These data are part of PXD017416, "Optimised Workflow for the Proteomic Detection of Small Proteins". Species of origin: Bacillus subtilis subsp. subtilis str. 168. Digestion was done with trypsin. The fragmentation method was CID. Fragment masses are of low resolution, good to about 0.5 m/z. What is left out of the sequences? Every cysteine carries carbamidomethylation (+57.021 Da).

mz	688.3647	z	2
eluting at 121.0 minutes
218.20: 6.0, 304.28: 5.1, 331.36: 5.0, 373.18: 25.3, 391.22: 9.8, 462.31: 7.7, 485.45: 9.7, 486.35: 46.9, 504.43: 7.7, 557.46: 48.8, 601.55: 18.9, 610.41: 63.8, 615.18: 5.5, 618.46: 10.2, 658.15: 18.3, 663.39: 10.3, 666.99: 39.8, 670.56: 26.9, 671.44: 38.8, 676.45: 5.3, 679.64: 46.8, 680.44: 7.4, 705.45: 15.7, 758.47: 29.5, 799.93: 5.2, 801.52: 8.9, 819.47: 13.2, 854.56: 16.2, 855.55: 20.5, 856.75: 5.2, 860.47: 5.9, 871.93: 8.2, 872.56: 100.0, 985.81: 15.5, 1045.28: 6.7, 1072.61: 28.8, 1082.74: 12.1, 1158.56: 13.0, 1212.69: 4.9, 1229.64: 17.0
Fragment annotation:
872.56 → y8
610.41 → y11^2
557.46 → y5
486.35 → b4-18
679.64 → parent-18^2
671.44 → y6
758.47 → y7
1072.61 → y10
373.18 → b3-18
855.55 → y8-17
601.55 → y11-18^2 or b5-17
1229.64 → b11
854.56 → y8-18
705.45 → b6
819.47 → b7
1158.56 → b10
618.46 → b5
391.22 → b3
801.52 → b7-18
504.43 → b4
218.20 → y2
304.28 → b2
331.36 → y3
1212.69 → b11-17
Proposed peptide: (carb)-IFSLNSNPELAK [90%]
Intensity explained: 76%
Protein match: Ribose-phosphate pyrophosphokinase (prs, P14193)